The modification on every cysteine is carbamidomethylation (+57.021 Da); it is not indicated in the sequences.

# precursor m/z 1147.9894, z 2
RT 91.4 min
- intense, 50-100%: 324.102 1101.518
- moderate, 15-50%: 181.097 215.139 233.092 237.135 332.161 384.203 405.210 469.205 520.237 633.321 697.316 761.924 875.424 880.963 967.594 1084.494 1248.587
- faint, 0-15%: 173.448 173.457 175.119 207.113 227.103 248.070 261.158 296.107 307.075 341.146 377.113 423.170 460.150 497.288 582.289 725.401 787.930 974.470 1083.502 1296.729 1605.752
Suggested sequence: YCVSCETFFPENQLN(deam)GSNK (confidence 0.99)
PTMs: deamidation on N15; Formula: C98H143N25O35S2; Monoisotopic mass: 2293.9620 Da; Error: +1.0 ppm; Share of listed intensity explained: 57%; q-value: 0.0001; Protein: Methionine--tRNA ligase (metG, Q8RE57); Position in protein: 126-144; Precursor neutral mass: 2293.964 Da
Labelled peaks: 227.103 [int PE] | 248.070 [int SC] | 261.158 [y2] | 296.107 [a2] | 324.102 [b2] | 341.146 [int PEN] | 377.113 [int SCE] | 405.210 [y4] | 423.170 [b3] | 469.205 [int PENQ] | 520.237 [y5] | 582.289 [int PENQL] | 633.321 [y6] | 697.316 [int PENQLN(deam)] | 875.424 [y8] | 1083.502 [y10-H2O] | 1084.494 [y10-NH3] | 1101.518 [y10] | 1248.587 [y11]

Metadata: The sample was taken from Fusobacterium nucleatum subsp. nucleatum ATCC 23726. Sample conditions: strain: ATCC 23726; material: cells; genome: NZ_CP028109.1. Digestion protease: trypsin. Acquisition details: instrument Orbitrap Fusion, fragmentation HCD.